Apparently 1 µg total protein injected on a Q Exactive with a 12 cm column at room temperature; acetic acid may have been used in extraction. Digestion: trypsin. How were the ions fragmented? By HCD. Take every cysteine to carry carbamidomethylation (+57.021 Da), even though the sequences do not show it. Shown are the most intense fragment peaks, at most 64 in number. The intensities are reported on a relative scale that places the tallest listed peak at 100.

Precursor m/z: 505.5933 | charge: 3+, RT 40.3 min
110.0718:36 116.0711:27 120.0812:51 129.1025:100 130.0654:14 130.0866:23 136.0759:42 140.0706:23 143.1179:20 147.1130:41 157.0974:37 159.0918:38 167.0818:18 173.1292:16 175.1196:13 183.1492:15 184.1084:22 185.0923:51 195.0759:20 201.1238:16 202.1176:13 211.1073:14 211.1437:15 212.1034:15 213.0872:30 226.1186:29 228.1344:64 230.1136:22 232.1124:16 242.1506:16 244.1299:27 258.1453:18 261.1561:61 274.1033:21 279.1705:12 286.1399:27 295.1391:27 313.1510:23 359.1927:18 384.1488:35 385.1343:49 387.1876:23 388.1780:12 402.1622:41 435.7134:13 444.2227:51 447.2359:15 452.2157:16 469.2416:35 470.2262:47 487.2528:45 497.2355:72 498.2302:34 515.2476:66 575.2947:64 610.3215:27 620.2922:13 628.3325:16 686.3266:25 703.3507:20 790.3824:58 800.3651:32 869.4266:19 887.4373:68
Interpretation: QTDGIIPSQAGWNK
Conf.: high
Molecular formula: C66H103N19O22 | Calculated monoisotopic mass: 1513.7525 Da | Share of listed intensity explained: 66% | Bonds covered: 10 of 13 | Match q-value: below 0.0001 | Neutral mass: 1513.758 Da
Peaks accounted for: {"y1": 147.1130, "y2": 261.1561, "y3": 447.2359, "y5": 575.2947, "y6": 703.3507, "y7": 790.3824, "y8": 887.4373, "y8 2+": 444.2227, "b2": 230.1136, "b4": 402.1622, "b5": 515.2476, "b6": 628.3325, "y1-H2O": 129.1025, "y1-NH3": 130.0866, "y2-NH3": 244.1299, "y6-NH3": 686.3266, "y7-NH3 2+": 387.1876, "y8-H2O": 869.4266, "y8-NH3 2+": 435.7134, "b2-H2O": 212.1034, "b2-NH3": 213.0872, "b4-H2O": 384.1488, "b4-NH3": 385.1343, "b5-H2O": 497.2355, "b6-H2O": 610.3215, "a2": 202.1176, "a5": 487.2528, "PS-CO internal": 157.0974, "PS-H2O internal": 167.0818, "IP-CO internal": 183.1492, "PS internal": 185.0923, "IP internal": 211.1437, "TDG internal": 274.1033, "DGI internal": 286.1399, "PSQ-H2O internal": 295.1391, "PSQ internal": 313.1510, "imm(W)": 159.0918}